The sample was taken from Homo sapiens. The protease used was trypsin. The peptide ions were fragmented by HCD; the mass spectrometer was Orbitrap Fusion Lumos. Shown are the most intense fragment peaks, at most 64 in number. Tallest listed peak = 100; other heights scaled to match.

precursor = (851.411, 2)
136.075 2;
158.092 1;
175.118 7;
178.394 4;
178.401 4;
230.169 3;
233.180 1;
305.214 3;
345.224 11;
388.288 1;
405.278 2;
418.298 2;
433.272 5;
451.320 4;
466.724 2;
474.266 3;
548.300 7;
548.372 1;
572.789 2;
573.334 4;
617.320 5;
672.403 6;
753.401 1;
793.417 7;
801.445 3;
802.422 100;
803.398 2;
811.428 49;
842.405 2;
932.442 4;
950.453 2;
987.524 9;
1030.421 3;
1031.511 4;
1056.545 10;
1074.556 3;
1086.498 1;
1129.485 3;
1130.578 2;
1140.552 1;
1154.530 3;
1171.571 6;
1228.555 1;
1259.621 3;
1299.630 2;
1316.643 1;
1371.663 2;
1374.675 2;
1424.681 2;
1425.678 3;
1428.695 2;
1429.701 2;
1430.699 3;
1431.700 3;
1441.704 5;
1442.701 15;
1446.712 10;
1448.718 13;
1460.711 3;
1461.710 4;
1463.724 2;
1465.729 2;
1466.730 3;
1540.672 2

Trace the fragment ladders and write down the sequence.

Precursor neutral mass is 1700.807 Da (m/z 851.411, charge state 2+).

y series, C-terminal end first, starting from the mass of water plus a proton (19.018):
y1 175.118: +156.100 = R
y3 345.224: +170.106 = a gap that fits A + V, or G + L/I (order open)
y4 474.266: +129.042 = E
y5 573.334: +99.068 = V
y6 672.403: +99.069 = V
y7 801.445: +129.042 = E
y8 987.524: +186.079 = W
y9 1154.530: +167.006 = S(+79.97)
MH+ minus the last y ion: 547.28 = a gap that fits D + Q, or E + N, after taking off the terminal +304.21 (order open)

b series, read from the N-terminus, beginning at a proton (1.007):
b1 433.272: +432.265 = Q with the terminal +304.21
b2 548.300: +115.028 = D
b? 1030.421: +482.121 = a gap (residues unknown)
b? 1129.485: +99.064 = V
b? 1228.555: +99.070 = V

Reading, N- to C-terminus: [TMTpro]-QDS[Phospho]WEVVE<gap 170.106>R (unresolved stretches are given as masses).

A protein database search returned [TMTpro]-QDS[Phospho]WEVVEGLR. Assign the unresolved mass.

GL weighs 170.106, for the gap of 170.106.
Peptide mass: 1700.810 Da (calculated).

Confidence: high
Identified fragments: y1-NH3 = 158.09; y1 = 175.12; tag ion = 305.21; y3 = 345.22; a1 = 405.28; b1 = 433.27; y4 = 474.27; b2 = 548.30; y5 = 573.33; b3-H3PO4 = 617.32; y6 = 672.40; y7 = 801.45; p-H3PO4++ = 802.42; b4-H3PO4 = 803.40; p-H2O++ = 842.41; b5-H3PO4 = 932.44; y8 = 987.52; b5 = 1030.42; b6-H3PO4 = 1031.51; y9-H3PO4 = 1056.55; b6 = 1129.49; b7-H3PO4 = 1130.58; y9 = 1154.53; y10-H3PO4 = 1171.57; b7 = 1228.56; b8-H3PO4 = 1259.62; b9-H3PO4 = 1316.64